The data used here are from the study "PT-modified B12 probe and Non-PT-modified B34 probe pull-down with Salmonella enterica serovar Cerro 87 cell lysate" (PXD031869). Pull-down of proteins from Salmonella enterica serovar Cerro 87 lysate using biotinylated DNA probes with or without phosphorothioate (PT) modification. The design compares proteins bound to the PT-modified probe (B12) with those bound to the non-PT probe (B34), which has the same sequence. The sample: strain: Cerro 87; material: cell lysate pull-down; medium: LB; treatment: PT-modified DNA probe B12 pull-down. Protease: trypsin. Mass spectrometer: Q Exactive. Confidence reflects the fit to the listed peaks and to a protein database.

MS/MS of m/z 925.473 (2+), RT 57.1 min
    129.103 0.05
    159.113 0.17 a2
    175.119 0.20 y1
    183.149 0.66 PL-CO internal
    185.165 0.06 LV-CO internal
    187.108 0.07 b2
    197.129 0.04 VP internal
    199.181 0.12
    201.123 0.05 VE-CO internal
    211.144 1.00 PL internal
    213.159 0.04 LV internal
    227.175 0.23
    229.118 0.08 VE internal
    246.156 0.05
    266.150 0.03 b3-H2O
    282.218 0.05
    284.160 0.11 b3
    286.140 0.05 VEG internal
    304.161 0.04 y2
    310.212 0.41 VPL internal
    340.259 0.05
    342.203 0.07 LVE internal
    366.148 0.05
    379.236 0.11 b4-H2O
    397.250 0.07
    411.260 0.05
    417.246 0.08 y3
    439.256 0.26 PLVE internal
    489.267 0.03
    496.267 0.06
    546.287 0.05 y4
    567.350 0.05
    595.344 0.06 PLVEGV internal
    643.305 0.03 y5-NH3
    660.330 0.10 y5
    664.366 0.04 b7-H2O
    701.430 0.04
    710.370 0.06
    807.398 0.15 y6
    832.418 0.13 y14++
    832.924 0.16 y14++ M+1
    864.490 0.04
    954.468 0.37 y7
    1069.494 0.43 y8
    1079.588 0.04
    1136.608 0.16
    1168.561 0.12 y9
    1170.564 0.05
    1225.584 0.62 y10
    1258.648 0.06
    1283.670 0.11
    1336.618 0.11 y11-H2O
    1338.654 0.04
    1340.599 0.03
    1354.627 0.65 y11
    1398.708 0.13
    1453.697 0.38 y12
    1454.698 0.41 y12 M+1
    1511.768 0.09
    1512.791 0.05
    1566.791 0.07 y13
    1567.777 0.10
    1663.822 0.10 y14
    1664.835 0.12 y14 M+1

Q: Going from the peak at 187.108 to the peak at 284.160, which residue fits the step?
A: Measured gap 97.052 versus residue mass 97.053: a match to proline (P).

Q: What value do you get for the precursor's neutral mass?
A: First m/z − 1.00728, then × 2: 1848.931 Da.

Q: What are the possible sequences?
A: SVPLVEGVDFFNELER [secure]
Another precursor seems to contribute: ILILDFGSQYTQLIAR [z=2] - 227.18 b2, 246.16 y2, 340.26 b3, 701.43 y6, 864.49 y7, 1079.59 y9, 1136.61 y10, 1283.67 y11, 1398.71 y12